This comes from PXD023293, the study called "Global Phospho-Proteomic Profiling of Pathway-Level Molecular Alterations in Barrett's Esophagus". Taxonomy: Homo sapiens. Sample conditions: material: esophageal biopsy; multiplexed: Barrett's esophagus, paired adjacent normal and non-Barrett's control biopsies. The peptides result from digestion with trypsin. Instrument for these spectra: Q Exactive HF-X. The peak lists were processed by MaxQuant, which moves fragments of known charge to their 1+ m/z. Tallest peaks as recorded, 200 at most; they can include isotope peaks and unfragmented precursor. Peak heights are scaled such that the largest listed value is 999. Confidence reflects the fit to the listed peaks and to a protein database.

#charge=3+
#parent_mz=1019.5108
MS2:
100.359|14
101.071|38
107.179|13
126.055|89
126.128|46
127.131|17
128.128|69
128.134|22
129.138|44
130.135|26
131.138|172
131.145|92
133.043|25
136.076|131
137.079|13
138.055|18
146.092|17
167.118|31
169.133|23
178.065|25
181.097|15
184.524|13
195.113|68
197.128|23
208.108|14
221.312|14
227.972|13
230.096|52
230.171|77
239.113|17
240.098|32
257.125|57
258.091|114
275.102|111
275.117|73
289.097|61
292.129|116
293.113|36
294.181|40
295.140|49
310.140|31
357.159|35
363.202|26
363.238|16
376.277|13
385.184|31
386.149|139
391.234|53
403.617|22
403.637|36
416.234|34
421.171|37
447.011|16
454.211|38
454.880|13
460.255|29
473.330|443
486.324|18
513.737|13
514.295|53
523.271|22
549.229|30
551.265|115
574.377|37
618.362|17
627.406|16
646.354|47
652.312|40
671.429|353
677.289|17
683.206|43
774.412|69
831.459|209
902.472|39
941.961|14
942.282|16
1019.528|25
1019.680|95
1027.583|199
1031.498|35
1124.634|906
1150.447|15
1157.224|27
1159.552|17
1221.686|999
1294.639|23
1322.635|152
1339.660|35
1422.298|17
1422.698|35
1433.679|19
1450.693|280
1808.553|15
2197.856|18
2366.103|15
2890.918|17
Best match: [+42.0106]-SYQQQQC[+57.0215]K[+229.1629]QPC[+57.0215]QPPPVC[+57.0215]PTPK[+229.1629]
Assignment confidence: 99%
Other contenders: none found
Formula: C126[13C]8H212N34[15N]2O39S3
Theoretical neutral mass: 3055.5084 Da
Precursor mass error: +0.7 ppm
Intensity explained: 84%
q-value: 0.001
Stretches of unproven order: S1-Y2, Q6-K8, P10-Q12, P15-V16
Peak labels: {"376.277": "y1", "473.330": "y2", "574.377": "y3", "671.429": "y4", "831.459": "y5", "416.234": "y5^2", "1027.583": "y7", "514.295": "y7^2", "1124.634": "y8", "1221.686": "y9", "293.113": "b2", "421.171": "b3", "549.229": "b4", "677.289": "b5", "1322.635": "b8", "1450.693": "b9", "275.102": "b2-18", "1433.679": "b9-17", "1294.639": "a8", "1422.698": "a9", "167.118": "int. PP-28", "169.133": "int. PV-28", "195.113": "int. PP", "197.128": "int. PV", "230.096": "int. PC[+57.0215]-28", "257.125": "int. QQ", "258.091": "int. PC[+57.0215]", "289.097": "int. QC[+57.0215]", "292.129": "int. YQ", "294.181": "int. PPV", "357.159": "int. PVC[+57.0215]", "385.184": "int. QQQ", "386.149": "int. QPC[+57.0215]", "391.234": "int. PPPV", "454.211": "int. PPVC[+57.0215]", "486.324": "int. K[+229.1629]Q", "551.265": "int. PPPVC[+57.0215]", "646.354": "int. QC[+57.0215]K[+229.1629]", "652.312": "int. PPVC[+57.0215]PT", "774.412": "int. QQC[+57.0215]K[+229.1629]", "101.071": "immonium Q", "133.043": "immonium C(cam)", "136.076": "immonium Y", "230.171": "intact tag", "126.128": "reporter ion", "127.131": "reporter ion", "128.128": "reporter ion", "128.134": "reporter ion", "129.138": "reporter ion", "130.135": "reporter ion", "131.138": "reporter ion", "131.145": "reporter ion", "137.079": "immonium Y isotope"}